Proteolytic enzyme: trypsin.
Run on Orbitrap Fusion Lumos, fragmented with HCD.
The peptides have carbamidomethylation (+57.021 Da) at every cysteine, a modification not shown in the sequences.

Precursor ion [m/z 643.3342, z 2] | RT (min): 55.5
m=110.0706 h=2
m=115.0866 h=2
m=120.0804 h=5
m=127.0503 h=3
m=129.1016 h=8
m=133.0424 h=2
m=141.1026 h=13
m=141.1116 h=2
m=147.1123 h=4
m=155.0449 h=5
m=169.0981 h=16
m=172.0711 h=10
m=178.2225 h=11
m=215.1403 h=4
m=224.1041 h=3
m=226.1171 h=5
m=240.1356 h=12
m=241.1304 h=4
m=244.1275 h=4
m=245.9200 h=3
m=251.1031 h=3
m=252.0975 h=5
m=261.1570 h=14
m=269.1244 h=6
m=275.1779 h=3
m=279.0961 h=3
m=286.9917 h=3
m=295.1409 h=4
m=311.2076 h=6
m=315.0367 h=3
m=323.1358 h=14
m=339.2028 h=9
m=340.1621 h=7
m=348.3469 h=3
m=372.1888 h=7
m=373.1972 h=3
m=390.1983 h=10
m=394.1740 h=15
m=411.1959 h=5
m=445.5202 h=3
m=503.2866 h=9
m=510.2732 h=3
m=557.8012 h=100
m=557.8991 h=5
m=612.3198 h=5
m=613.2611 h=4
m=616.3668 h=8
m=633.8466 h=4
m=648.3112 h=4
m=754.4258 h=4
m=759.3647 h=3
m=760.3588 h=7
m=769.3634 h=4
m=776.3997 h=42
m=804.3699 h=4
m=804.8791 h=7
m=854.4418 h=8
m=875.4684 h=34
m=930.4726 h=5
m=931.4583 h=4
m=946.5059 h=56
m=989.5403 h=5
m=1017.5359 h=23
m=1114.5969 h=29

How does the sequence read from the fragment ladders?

Since the precursor at m/z 643.3342 has charge 2+, its neutral mass is 1284.654 Da.

The y series goes from the C-terminus, and its starting value is water plus a proton (19.018):
y1 147.1123: +128.0945 = K
y2 261.1570: +114.0447 = N
y3 390.1983: +129.0413 = E
y4 503.2866: +113.0883 = L/I
y5 616.3668: +113.0802 = L/I
y6 776.3997: +160.0329 = C(+57.02)
y7 875.4684: +99.0687 = V
y8 946.5059: +71.0375 = A
y9 1017.5359: +71.0300 = A
y10 1114.5969: +97.0610 = P
Final y -> MH+: 171.06 = a gap that may be G + N (this step gives no order)

Start at 1.007 (a proton) and follow the b series from the N-terminus:
b2 172.0711: +171.0638 = a gap that may be G + N (this step gives no order)
b3 269.1244: +97.0533 = P
b4 340.1621: +71.0377 = A
b5 411.1959: +71.0338 = A
b6 510.2732: +99.0773 = V

Together the steps give <171.0638>PAAVCLLENK, with each open stretch written as its mass. Leu and Ile weigh the same, so both are written L.

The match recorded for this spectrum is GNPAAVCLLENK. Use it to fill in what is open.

GN weighs 171.064, for the gap of 171.0638.
Calculated mass 1284.650 Da; observed 1284.654 Da.

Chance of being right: 99%
Annotation: 129.10 (y1-H2O); 133.04 (imm C(cam)); 141.10 (int PA-CO); 147.11 (y1); 155.04 (b2-NH3); 169.10 (int PA); 172.07 (b2); 240.14 (int PAA); 241.13 (a3); 244.13 (y2-NH3); 252.10 (b3-NH3); 261.16 (y2); 269.12 (b3); 323.14 (b4-NH3); 339.20 (int PAAV); 340.16 (b4); 372.19 (y3-H2O); 390.20 (y3); 394.17 (b5-NH3); 411.20 (b5); 503.29 (y4); 510.27 (b6); 557.80 (y10^2+); 612.32 (int PAAVCL); 616.37 (y5); 759.36 (y6-NH3); 776.40 (y6); 875.47 (y7); 946.51 (y8); 1017.54 (y9); 1114.60 (y10)